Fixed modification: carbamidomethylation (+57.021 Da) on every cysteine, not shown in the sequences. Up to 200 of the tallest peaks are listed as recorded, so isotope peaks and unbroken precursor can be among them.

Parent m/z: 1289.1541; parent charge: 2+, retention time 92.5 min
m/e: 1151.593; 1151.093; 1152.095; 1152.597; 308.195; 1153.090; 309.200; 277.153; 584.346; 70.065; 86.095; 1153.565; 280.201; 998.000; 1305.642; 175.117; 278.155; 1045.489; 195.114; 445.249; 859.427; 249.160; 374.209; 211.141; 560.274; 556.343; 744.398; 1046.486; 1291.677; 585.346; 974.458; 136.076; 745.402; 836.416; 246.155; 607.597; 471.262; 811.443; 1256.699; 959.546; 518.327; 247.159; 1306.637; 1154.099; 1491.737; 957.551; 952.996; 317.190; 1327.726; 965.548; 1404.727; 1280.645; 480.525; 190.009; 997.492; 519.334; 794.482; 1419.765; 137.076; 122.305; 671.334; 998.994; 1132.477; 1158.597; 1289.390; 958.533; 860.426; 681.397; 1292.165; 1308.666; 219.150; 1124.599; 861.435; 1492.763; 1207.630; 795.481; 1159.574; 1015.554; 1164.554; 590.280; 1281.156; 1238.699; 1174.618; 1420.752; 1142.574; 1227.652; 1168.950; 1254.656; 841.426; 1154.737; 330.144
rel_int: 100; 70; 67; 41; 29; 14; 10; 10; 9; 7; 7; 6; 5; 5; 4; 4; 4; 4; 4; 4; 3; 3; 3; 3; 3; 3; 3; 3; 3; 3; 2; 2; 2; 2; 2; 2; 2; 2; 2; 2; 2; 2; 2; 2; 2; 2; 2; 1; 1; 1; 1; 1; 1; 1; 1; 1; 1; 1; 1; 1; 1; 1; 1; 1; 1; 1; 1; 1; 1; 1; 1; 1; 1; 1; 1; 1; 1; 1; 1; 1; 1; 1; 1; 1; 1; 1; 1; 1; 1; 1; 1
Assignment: YLPPIPLYESVFIADDALDQAAR
Posterior probability: 0.99
Mods: none
Chemical formula: C120H181N27O36
Calculated mass: 2576.3163 Da
Precursor error: -8.8 ppm
Matched intensity: 84%
Bonds covered: 21 of 22
Protein: NAD(P)H-dependent oxidoreductase (HU747_04155, A0ABR6V2Z2)
Species: Pseudomonas taiwanensis
Residues the ladder does not order: A17-L18
Peak assignments:
70.065 immonium P
86.095 immonium L/I
136.076 immonium Y
175.117 y1
195.114 internal PP
246.155 y2
249.160 a2
277.153 b2
278.155 b2 13C
308.195 internal LPP
309.200 internal LPP 13C
317.190 y3
374.209 b3
445.249 y4
471.262 b4
560.274 y5
584.346 b5
585.346 b5 13C
590.280 internal PLYES
681.397 b6
744.398 y7
745.402 y7 13C
794.482 b7
795.481 b7 13C
841.426 y8-18
859.427 y8
860.426 y8 13C
861.435 y8 13C2
957.551 b8
974.458 y9
997.492 y18(2+)
1045.489 y10
1046.486 y10 13C
1142.574 y21-17(2+)
1151.093 y21(2+)
1151.593 y21(2+) 13C
1152.095 y21(2+) 13C2
1152.597 y21(2+) 13C3
1158.597 y11
1207.630 y22(2+)
1254.656 b11-18
1280.645 parent-17(2+)
1281.156 parent-17(2+) 13C
1305.642 y12
1306.637 y12 13C
1404.727 y13
1419.765 b12
1491.737 y14

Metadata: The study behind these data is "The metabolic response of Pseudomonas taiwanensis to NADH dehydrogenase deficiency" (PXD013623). The analysed material came from Pseudomonas taiwanensis. Conditions of this sample: strain: VLB120; material: cells. Proteins were proteolysed with trypsin. The mass spectrometer was 6550 iFunnel Q-TOF LC/MS.